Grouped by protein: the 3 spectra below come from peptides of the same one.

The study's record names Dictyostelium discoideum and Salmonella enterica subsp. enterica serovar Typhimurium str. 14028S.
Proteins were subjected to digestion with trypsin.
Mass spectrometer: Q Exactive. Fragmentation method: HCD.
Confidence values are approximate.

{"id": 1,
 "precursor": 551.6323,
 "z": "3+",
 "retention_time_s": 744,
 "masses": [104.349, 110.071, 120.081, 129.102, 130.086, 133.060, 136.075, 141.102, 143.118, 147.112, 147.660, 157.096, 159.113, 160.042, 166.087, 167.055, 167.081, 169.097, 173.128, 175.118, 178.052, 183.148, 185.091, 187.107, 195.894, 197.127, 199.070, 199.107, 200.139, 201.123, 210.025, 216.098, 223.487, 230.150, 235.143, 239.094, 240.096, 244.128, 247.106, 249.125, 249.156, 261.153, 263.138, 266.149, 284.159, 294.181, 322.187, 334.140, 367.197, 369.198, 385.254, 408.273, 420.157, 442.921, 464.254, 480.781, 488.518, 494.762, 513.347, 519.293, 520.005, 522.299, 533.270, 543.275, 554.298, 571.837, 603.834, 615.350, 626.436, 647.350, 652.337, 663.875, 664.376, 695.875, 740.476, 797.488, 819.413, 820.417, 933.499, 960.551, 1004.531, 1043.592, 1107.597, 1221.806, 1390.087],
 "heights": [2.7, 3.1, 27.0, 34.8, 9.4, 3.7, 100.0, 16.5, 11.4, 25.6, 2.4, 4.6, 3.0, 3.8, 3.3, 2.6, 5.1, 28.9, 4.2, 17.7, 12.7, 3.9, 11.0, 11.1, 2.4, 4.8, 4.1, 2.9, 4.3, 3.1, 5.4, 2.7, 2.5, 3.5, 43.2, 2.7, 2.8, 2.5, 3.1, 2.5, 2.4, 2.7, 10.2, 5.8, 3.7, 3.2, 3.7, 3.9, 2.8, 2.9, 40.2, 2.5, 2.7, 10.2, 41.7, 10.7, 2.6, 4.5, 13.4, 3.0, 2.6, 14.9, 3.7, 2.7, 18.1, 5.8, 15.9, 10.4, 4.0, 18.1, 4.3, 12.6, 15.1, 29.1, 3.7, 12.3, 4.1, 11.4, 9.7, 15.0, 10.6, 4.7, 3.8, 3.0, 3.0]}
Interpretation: VYPSVM(+15.99)YGNIKPIR 0.99
Ions assigned: 136.075: imm Y, 157.096: internal PS-CO, 159.113: internal SV-CO, 167.081: internal PS-H2O, 169.097: internal SV-H2O, 175.118: y1+, 185.091: internal PS, 187.107: internal SV, 235.143: a2+, 263.138: b2+, 266.149: internal PSV-H2O, 284.159: internal PSV, 334.140: internal SVM(+15.99), 385.254: y3+, 464.254: y12+++, 480.781: y8++, 513.347: y4+, 522.299: y9-CH4SO++, 554.298: y9++, 571.837: y10-CH4SO++, 603.834: y10++, 615.350: y11-CH4SO++, 626.436: y5+, 647.350: y11++, 663.875: y12-CH4SO++, 664.376: y12-CH4SO++ iso1, 695.875: y12++, 740.476: y6+, 797.488: y7+, 960.551: y8+, 1043.592: y9-CH4SO+, 1107.597: y9+

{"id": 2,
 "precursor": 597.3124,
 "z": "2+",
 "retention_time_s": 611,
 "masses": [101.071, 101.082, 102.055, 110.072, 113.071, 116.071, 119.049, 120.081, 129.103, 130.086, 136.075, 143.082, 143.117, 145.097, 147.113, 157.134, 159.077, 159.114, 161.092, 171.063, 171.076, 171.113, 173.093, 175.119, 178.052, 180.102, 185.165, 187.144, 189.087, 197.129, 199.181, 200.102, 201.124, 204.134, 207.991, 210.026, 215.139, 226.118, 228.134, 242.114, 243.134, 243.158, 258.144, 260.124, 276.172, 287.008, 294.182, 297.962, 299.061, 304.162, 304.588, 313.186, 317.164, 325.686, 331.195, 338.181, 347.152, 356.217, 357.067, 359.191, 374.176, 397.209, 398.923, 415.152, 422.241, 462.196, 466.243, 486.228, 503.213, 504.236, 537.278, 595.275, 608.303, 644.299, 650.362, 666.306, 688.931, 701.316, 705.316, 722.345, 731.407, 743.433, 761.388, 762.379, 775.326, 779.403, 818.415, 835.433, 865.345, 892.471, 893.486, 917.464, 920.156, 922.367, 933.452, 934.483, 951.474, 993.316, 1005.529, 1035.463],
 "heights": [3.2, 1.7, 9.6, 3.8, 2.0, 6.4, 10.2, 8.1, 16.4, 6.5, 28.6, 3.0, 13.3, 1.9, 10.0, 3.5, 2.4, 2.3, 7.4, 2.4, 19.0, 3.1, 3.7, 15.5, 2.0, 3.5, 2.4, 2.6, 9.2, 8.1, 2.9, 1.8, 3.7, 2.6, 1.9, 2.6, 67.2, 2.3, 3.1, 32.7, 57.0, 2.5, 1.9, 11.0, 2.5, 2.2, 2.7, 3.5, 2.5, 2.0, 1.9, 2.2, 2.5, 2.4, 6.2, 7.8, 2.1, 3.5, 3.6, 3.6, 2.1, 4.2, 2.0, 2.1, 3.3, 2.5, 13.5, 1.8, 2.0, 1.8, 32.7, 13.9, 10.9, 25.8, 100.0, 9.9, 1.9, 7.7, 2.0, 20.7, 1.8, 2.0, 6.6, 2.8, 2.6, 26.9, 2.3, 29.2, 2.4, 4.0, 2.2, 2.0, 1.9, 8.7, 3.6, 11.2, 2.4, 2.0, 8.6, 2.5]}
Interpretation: STAVLNGEQFK 0.99
Ions assigned: 101.071: imm Q, 102.055: imm E, 120.081: imm F, 129.103: y1-H2O+, 130.086: y1-NH3+, 147.113: y1+, 161.092: a2+, 171.076: b2-H2O+, 189.087: b2+, 242.114: b3-H2O+, 260.124: b3+, 276.172: y2-H2O+, 294.182: y2+, 331.195: a4+, 359.191: b4+, 422.241: y3+, 462.196: internal GEQF, 608.303: y5+, 705.316: y6-NH3+, 722.345: y6+, 818.415: y7-NH3+, 835.433: y7+, 917.464: y8-NH3+, 934.483: y8+, 1005.529: y9+

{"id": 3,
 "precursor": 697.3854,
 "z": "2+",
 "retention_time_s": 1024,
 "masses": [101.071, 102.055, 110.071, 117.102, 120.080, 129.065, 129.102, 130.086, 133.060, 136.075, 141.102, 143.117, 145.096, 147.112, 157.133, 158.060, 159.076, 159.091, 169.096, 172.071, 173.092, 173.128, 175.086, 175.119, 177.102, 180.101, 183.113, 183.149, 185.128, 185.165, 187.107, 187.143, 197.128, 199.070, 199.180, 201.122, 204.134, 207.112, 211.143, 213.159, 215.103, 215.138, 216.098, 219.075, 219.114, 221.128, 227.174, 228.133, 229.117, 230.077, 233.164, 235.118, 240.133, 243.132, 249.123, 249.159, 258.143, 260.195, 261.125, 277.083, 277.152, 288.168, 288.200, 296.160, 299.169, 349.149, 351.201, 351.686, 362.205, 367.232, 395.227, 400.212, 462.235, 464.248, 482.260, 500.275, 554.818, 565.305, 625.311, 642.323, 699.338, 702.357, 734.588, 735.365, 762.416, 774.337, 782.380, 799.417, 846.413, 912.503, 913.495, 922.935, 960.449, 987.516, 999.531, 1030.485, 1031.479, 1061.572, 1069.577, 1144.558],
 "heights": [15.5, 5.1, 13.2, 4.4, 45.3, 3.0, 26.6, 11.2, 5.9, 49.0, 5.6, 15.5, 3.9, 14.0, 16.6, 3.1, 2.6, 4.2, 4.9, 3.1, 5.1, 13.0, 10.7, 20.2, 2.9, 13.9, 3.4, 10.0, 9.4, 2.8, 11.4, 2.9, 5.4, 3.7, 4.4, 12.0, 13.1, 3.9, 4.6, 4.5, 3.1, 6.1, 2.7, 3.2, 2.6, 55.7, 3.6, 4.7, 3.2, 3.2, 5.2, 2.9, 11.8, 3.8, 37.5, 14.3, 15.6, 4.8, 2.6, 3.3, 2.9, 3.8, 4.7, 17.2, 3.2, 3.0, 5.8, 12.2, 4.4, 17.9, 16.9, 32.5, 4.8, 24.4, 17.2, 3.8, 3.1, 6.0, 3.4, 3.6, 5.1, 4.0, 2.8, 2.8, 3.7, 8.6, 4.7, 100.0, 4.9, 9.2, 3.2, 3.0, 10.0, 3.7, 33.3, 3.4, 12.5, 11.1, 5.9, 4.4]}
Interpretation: (-17.03)-QIAVSIPHYNLR 0.99
Ions assigned: 101.071: imm Q, 110.071: imm H, 136.075: imm Y, 175.119: y1+, 197.128: a2+, 207.112: b2-H2O+, 240.133: internal AVS-H2O, 258.143: internal AVS, 288.200: y2+, 296.160: b3+, 367.232: a4+, 395.227: b4+, 400.212: y6++, 464.248: b5-H2O+, 482.260: b5+, 500.275: y8++, 565.305: y4+, 625.311: internal PHYNL, 702.357: y5+, 782.380: y6-NH3+, 799.417: y6+, 912.503: y7+, 999.531: y8+

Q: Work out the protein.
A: Delta 9 fatty acid desaturase (DDB_G0273105, Q556T4, Dictyostelium discoideum).

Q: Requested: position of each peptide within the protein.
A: VYPSVMYGNIKPIR (13-26), STAVLNGEQFK (146-156), QIAVSIPHYNLR (314-325).

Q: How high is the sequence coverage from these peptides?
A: 37 of 786 residues; coverage 5%.